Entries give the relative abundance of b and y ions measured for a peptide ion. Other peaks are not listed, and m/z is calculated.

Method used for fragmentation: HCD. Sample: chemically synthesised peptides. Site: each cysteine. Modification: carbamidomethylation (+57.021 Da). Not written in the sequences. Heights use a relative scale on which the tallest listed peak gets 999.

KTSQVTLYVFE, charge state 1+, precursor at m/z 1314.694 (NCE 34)
```
230.150 [86] [b2]
295.129 [88] [y2]
317.182 [38] [b3]
445.241 [205] [b4]
544.309 [605] [b5]
645.357 [432] [b6]
758.441 [946] [b7]
921.504 [999] [b8]
1020.572 [762] [b9]
1167.641 [175] [b10]
```

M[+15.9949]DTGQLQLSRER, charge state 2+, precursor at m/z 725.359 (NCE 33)
```
175.119 [115] [y1]
263.070 [36] [b2]
304.162 [25] [y2]
364.117 [13] [b3]
394.722 [4] [y6++]
421.139 [6] [b4]
451.264 [15] [y7++]
460.263 [6] [y3]
515.294 [7] [y8++]
543.804 [58] [y9++]
547.295 [14] [y4]
549.197 [17] [b5]
594.328 [999] [y10++]
651.842 [41] [y11++]
660.379 [13] [y5]
662.281 [6] [b6]
788.437 [17] [y6]
790.340 [5] [b7]
901.521 [13] [y7]
1029.580 [4] [y8]
1086.601 [7] [y9]
1275.600 [16] [b11]
```

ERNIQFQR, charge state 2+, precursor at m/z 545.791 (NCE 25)
```
175.119 [187] [y1]
286.151 [91] [b2]
303.178 [19] [y2]
400.194 [18] [b3]
450.246 [85] [y3]
481.270 [999] [y7++]
513.278 [49] [b4]
578.305 [101] [y4]
641.337 [95] [b5]
691.389 [37] [y5]
788.405 [78] [b6]
805.432 [131] [y6]
916.464 [171] [b7]
```

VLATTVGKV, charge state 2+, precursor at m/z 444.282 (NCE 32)
```
118.086 [33] [y1]
213.160 [914] [b2]
246.181 [281] [y2]
252.163 [6] [y5++]
284.197 [97] [b3]
302.687 [15] [y6++]
303.203 [640] [y3]
385.742 [64] [b8++]
394.747 [6] [y8++]
402.271 [281] [y4]
486.292 [32] [b5]
503.319 [254] [y5]
604.366 [322] [y6]
675.404 [999] [y7]
770.477 [47] [b8]
788.488 [227] [y8]
```

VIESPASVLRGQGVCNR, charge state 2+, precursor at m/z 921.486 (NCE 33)
```
175.119 [328] [y1]
213.160 [354] [b2]
289.162 [60] [y2]
342.202 [170] [b3]
449.193 [68] [y3]
605.282 [49] [y5]
707.373 [142] [y13++]
750.889 [999] [y14++]
790.362 [442] [y7]
1052.610 [77] [b10]
```

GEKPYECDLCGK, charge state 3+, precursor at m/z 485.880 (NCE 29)
```
147.113 [295] [y1]
187.071 [439] [b2]
204.134 [338] [y2]
315.166 [82] [b3]
352.666 [231] [b6++]
364.165 [595] [y3]
376.657 [239] [y6++]
412.219 [69] [b4]
477.249 [755] [y4]
571.236 [300] [y9++]
575.282 [460] [b5]
592.276 [900] [y5]
635.284 [999] [y10++]
704.325 [325] [b6]
752.307 [788] [y6]
864.356 [70] [b7]
881.349 [65] [y7]
979.383 [85] [b8]
1141.465 [59] [y9]
```